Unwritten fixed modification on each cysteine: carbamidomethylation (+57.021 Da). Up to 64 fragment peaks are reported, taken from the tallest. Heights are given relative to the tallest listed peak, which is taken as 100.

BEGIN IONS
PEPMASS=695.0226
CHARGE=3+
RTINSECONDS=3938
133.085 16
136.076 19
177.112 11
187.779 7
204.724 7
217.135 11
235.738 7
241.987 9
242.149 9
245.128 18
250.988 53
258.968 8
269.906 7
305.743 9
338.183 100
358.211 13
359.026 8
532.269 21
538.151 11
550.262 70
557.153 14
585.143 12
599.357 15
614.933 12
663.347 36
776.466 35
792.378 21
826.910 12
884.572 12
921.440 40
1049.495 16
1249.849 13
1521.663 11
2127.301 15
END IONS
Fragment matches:
y2: 338.18
y4: 550.26
y7: 921.44
y5: 663.35
imm(Y): 136.08
int PF: 245.13
y8: 1049.50
int PFLLQ: 599.36
int PFL: 358.21
int PF-28: 217.14
int LQ: 242.15
Shortlist:
1) ASPFLLQYIQEEIPDYR isolated at M+1 (90%)
Intensity explained: 51%
Bond coverage: 5 of 16
Protein match: Phosphoribosyl pyrophosphate synthase-associated protein 2 (PRPSAP2, O60256)
Location: 165-181

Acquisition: The sample was prepared from Homo sapiens. Proteolysis was carried out with trypsin. The data were collected using HCD fragmentation.